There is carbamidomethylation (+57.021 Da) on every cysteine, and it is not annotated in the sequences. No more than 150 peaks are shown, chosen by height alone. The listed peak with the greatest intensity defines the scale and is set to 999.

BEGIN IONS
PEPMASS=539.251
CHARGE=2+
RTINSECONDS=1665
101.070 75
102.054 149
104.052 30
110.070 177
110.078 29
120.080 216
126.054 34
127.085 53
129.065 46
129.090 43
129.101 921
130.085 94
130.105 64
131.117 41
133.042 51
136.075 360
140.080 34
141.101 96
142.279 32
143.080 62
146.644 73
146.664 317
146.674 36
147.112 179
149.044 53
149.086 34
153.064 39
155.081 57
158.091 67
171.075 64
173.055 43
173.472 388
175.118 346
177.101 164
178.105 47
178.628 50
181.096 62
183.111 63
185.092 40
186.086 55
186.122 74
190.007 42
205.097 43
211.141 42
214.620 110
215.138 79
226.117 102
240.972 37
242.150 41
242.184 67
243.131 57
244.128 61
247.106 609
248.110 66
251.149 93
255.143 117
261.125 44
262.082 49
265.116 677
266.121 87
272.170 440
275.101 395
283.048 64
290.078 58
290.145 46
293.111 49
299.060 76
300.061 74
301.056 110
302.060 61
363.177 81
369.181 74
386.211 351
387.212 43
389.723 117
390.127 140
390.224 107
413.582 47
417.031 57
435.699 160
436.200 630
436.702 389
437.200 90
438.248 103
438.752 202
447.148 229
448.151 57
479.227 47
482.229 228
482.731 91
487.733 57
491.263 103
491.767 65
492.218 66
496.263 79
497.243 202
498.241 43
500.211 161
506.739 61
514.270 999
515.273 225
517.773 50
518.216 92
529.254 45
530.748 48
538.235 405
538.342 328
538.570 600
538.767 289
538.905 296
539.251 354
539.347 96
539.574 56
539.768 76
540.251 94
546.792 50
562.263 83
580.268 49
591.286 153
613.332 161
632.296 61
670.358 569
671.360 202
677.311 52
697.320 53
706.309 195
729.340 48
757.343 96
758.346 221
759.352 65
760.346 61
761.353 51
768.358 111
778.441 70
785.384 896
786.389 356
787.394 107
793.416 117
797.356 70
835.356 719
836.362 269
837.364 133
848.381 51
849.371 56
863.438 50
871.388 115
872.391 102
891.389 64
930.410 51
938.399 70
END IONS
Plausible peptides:
1. EYDGVQNPR, very strong, 99%
Modified residues: none
Elemental formula: C45H68N14O17
Species: Labeo rohita
Precursor neutral mass: 1076.487 Da
Order not fixed by the main ion series: E1-Y2
Explained peaks:
immonium Q 101.070
a1 102.054
immonium Y 136.075
y1-NH3 158.091
y1 175.118
y2-NH3 255.143
a2 265.116
a2 M+1 266.121
y2 272.170
b2-H2O 275.101
b2 293.111
y3-NH3 369.181
y3 386.211
y3 M+1 387.212
b3-H2O 390.127
b4-H2O 447.148
b4-H2O M+1 448.151
y4-NH3 497.243
y4 514.270
y4 M+1 515.273
precursor(2+) 539.251
y5 613.332
y6 670.358
y6 M+1 671.360
y7-NH3 768.358
y7 785.384
y7 M+1 786.389
y7 M+2 787.394

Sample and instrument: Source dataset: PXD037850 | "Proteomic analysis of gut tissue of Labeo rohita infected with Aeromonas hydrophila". The material is from Labeo rohita. Conditions of this sample: material: intestine tissue; treatment: vehicle (PBS injection); time: 48 hours post infection. The proteins underwent trypsin digestion. Instrument: Orbitrap Fusion; fragmentation: HCD.